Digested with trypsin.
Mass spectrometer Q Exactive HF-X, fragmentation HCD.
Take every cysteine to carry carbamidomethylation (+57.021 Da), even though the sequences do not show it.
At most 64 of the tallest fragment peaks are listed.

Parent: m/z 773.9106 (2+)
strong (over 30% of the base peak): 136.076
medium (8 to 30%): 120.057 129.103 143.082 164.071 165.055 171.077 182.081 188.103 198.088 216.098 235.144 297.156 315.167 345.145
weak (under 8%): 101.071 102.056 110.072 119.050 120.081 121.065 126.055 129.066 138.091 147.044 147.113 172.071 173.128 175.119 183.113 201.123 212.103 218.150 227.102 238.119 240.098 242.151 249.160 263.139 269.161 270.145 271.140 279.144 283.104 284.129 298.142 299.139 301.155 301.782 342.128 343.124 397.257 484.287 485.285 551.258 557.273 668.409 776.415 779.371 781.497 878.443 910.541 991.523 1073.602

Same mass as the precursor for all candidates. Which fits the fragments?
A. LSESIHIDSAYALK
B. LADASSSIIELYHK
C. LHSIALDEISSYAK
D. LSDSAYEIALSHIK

The answer is D. Tally of matched b and y ions: 2 for A, 1 for B, 2 for C and 8 for D.

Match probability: 0.99
Peak assignments: 102.056 imm E, 110.072 imm H, 129.103 y1-H2O+, 136.076 imm Y, 147.113 y1+, 173.128 a2+, 183.113 b2-H2O+, 201.123 b2+, 298.142 b3-H2O+, 397.257 y3+, 484.287 y4+, 668.409 y6+, 781.497 y7+, 910.541 y8+, 1073.602 y9+